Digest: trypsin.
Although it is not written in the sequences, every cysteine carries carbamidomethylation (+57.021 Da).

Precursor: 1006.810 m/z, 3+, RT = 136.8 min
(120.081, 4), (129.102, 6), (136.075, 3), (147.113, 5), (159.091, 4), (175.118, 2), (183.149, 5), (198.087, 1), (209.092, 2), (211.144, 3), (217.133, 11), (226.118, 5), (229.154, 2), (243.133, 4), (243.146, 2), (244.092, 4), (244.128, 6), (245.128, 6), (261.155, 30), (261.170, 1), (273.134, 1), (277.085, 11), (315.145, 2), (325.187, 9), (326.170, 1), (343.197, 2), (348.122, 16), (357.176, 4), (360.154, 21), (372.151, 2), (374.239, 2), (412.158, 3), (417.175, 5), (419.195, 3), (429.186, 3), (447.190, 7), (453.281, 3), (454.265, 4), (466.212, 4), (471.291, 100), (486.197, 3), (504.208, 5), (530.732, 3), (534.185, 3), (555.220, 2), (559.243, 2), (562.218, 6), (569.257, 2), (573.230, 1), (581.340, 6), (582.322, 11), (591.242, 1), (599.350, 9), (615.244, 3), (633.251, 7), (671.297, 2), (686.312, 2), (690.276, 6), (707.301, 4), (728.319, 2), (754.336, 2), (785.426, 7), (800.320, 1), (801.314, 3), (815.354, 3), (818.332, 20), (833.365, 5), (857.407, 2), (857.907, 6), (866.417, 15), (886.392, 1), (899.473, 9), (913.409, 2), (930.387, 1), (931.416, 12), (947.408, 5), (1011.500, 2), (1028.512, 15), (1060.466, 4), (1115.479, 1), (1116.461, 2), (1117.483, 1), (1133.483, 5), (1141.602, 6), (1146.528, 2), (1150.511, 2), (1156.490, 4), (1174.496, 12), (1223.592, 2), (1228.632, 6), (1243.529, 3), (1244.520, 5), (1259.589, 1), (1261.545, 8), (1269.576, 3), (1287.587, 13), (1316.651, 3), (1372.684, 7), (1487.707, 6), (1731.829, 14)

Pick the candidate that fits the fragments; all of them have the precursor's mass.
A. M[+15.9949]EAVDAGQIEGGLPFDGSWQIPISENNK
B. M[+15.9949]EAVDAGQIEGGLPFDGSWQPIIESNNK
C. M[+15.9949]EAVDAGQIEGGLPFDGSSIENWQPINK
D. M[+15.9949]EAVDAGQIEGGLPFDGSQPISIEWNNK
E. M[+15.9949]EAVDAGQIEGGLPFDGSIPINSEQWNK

Selected: C, M[+15.9949]EAVDAGQIEGGLPFDGSSIENWQPINK. For the b and y ions, the match counts are 19 for A, 19 for B, 26 for C, 19 for D and 19 for E.

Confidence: near certain, 99%
Assignments: imm F 120.081, y1-H2O 129.102, y1 147.113, imm W 159.091, internal-LP-CO 183.149, internal-LP 211.144, internal-PF-CO 217.133, internal-QP 226.118, internal-IE 243.133, y2-H2O 243.146, internal-EN 244.092, y2-NH3 244.128, internal-PF 245.128, y2 261.155, b2 277.085, internal-WQ 315.145, internal-PIN 325.187, b3 348.122, internal-IEN 357.176, internal-PFD 360.154, internal-DAGQ 372.151, y3 374.239, internal-PFDG 417.175, a4 419.195, internal-NWQ 429.186, b4 447.190, y4-H2O 453.281, y4-NH3 454.265, y4 471.291, internal-PFDGS 504.208, b5 562.218, b6-CH4SO 569.257, y5-NH3 582.322, internal-PFDGSS 591.242, y5 599.350, b6-H2O 615.244, b6 633.251, b7 690.276, b8-CH4SO 754.336, y6 785.426, b8-H2O 800.320, b8-NH3 801.314, b8 818.332, y15-H2O^2+ 857.407, y15-NH3^2+ 857.907, y15^2+ 866.417, y7 899.473, b9-H2O 913.409, b9 931.416, y8 1028.512, b10 1060.466, b11 1117.483, y9 1141.602, b12-H2O 1156.490, b12 1174.496, b13-CH4SO 1223.592, y10 1228.632, a13 1259.589, b13-H2O 1269.576, b13 1287.587, y12 1372.684, y13 1487.707, y15 1731.829